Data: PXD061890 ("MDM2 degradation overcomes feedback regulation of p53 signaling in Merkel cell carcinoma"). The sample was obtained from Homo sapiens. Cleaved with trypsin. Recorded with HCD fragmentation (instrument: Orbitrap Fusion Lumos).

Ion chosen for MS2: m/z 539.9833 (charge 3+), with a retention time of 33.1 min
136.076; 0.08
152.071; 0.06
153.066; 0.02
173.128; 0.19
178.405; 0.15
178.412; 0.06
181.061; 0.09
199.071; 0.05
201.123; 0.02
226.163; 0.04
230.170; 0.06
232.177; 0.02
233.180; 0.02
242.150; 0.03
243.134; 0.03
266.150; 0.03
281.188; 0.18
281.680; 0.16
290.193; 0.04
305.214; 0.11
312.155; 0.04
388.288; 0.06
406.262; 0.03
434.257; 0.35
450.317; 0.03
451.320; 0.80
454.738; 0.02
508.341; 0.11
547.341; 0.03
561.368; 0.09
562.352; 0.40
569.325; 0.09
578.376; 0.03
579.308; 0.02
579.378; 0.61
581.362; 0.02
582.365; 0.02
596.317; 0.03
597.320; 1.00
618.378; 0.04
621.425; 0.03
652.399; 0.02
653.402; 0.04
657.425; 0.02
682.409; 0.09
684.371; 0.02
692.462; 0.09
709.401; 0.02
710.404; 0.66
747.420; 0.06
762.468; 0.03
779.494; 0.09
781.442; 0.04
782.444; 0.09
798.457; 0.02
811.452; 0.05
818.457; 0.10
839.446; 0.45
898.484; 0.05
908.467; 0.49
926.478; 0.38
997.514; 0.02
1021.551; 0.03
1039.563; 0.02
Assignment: [+304.2071]-EYLESLQK[+304.2071], 0.99
Mods: a TMTpro tag on the N-terminus and a TMTpro tag on K8
Elemental formula: C61[13C]14H122N12[15N]4O22
Monoisotopic mass: 1616.9271 Da
Share of listed intensity explained: 80%
Cleavages seen: 7 of 7
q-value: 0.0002
Protein match: Cell division cycle-associated 7-like protein (CDCA7L, Q96GN5)
Protein positions: 441-448
Taxon: Homo sapiens
Order taken from the database: none
Ion assignments: 451.320 (y1), 226.163 (y1 2+), 579.378 (y2), 290.193 (y2 2+), 692.462 (y3), 779.494 (y4), 434.257 (b1), 597.320 (b2), 710.404 (b3), 839.446 (b4), 926.478 (b5), 1039.563 (b6), 561.368 (y2-H2O), 562.352 (y2-NH3), 281.680 (y2-NH3 2+), 762.468 (y4-NH3), 579.308 (b2-H2O), 908.467 (b5-H2O), 1021.551 (b6-H2O), 406.262 (a1), 569.325 (a2), 682.409 (a3), 811.452 (a4), 898.484 (a5), 173.128 (SL-CO internal), 201.123 (SL internal), 242.150 (LQ internal), 243.134 (LE internal), 136.076 (imm(Y)), 305.214 (whole tag)